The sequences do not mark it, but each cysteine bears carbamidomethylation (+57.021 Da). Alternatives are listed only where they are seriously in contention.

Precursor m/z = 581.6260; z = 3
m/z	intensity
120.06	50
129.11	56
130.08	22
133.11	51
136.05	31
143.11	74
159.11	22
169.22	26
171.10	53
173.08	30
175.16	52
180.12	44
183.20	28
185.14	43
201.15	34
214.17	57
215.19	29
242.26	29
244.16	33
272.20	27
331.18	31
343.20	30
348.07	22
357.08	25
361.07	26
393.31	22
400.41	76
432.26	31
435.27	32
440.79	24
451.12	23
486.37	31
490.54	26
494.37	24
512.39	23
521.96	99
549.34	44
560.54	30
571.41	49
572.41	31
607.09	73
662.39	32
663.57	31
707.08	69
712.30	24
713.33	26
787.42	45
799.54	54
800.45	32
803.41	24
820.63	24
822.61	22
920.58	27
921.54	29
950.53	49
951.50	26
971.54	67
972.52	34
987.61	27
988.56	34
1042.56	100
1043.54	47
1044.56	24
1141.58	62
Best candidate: VACSLAVAGDHLNPYR, probability 99%
Molecular formula: C75H119N23O23S | Intensity explained: 47% | Cleavages seen: 12 of 15 | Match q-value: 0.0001 | Precursor neutral mass: 1741.856 Da | Order taken from the database: S4-L5, G9-D10, P14-Y15
Assigned peaks: y1 +R at 175.16; y3 +PY at 435.27; y4 +N at 549.34; y5 +L at 662.39; y6 +H at 799.54; y6++ at 400.41; y8 +GD at 971.54; y8++ at 486.37; y9 +A at 1042.56; y9++ at 521.96; y10 +V at 1141.58; y10++ at 571.41; y11++ +A at 607.09; y13++ +SL at 707.08; y15++ +AC at 822.61; b2 +VA at 171.10; b3 +C at 331.18; a2 at 143.11; imm. Y at 136.05; y6 M+1 at 800.45; y8 M+1 at 972.52; y9 M+1 at 1043.54

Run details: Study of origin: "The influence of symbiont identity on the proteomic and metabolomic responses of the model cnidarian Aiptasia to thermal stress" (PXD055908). The sample was obtained from Exaiptasia diaphana. Sample conditions: material: host tissue fraction (symbionts removed). Proteolysis: trypsin. The spectra come from Orbitrap Fusion Lumos, and fragmentation was by HCD. Fragments were measured at unit resolution, so match them within 0.5 m/z.